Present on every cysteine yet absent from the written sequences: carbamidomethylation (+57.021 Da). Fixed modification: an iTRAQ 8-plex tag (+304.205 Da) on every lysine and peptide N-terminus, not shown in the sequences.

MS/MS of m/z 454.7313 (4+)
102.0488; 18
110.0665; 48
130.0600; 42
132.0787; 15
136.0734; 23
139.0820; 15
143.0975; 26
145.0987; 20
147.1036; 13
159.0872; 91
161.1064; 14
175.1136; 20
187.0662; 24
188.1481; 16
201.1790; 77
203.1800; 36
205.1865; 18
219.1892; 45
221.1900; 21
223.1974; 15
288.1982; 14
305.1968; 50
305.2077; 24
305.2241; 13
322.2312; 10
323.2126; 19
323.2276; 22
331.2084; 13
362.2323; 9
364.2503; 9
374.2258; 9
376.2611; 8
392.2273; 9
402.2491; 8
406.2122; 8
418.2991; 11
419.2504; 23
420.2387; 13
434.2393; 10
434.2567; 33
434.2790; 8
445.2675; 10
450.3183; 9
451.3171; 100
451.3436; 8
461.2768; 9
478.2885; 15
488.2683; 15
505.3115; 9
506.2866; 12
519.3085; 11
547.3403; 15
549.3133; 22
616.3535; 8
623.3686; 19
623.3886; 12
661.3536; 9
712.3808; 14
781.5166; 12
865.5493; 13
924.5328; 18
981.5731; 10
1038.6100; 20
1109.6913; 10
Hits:
  NSWGEEWGDK (confidence 90%)
Molecular formula: C67[13C]14H118N20[15N]2O25
Error: -4.8 ppm
Cleavages seen: 4 of 9
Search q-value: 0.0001
Protein's organism: Arachis hypogaea
Precursor neutral mass: 1814.896 Da
Residues whose order the peaks leave open: W3-W7, G8-D9
Annotation: 451.3171: y1 | 623.3686: y3 | 419.2504: b1 | 506.2866: b2 | 549.3133: y2-NH3 | 488.2683: b2-H2O | 478.2885: a2

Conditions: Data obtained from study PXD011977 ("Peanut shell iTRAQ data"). Biological source: Arachis hypogaea. Sample details: run type: fraction series; material: shell; extract: high-pH reversed-phase peptide fraction; itraq channels: mixed treatment conditions. Enzymatic digestion was performed using trypsin. The mass spectrometer used for acquisition was TripleTOF 5600.